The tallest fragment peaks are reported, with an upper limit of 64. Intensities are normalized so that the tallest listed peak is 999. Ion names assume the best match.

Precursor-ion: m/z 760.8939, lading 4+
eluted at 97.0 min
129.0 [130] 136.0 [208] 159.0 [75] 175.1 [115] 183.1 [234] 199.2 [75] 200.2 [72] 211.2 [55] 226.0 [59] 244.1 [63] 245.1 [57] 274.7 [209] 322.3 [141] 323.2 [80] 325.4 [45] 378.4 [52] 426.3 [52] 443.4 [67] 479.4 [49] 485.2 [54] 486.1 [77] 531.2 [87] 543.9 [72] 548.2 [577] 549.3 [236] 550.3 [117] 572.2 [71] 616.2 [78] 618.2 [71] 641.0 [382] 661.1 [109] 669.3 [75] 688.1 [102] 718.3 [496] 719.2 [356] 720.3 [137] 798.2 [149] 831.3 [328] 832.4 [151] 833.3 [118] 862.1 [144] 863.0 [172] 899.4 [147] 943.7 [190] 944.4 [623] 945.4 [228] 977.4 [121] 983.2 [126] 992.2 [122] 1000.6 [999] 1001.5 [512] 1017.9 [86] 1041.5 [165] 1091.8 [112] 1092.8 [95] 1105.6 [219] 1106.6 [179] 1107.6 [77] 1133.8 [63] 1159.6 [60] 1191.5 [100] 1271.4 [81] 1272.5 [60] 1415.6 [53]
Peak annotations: {"175.1": "y1 +R", "226.0": "y3++ +EF", "548.2": "y4 +P", "274.7": "y4++", "661.1": "y5 +L", "718.3": "y6 +G", "831.3": "y7 +L", "944.4": "y8 +I", "1041.5": "y9 +P", "485.2": "b4", "616.2": "b5 +M", "572.2": "b10++", "798.2": "b14++", "943.7": "b16++ +EY", "1000.6": "b17++ +L", "1105.6": "b19++ +PI", "531.2": "y4-NH3", "136.0": "imm. Y", "549.3": "y4 isotope", "832.4": "y7 isotope", "945.4": "y8 isotope"}
Sequence: KVEQMIANDNSLNHEYLPILGLPEFR [confident]
Chemical formula: C136H214N36O41S
Calculated mass: 3039.5488 Da

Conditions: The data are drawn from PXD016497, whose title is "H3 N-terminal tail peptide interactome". The sample originates from Xenopus laevis. Recorded for this sample: material: egg extract; extract: biotinylated H3.3 N-terminal tail peptide pull-down, streptavidin beads. Cleavage enzyme: trypsin. Fragment spectra were generated by HCD and measured on Orbitrap Fusion. Fragments were measured at unit resolution, so match them within 0.5 m/z.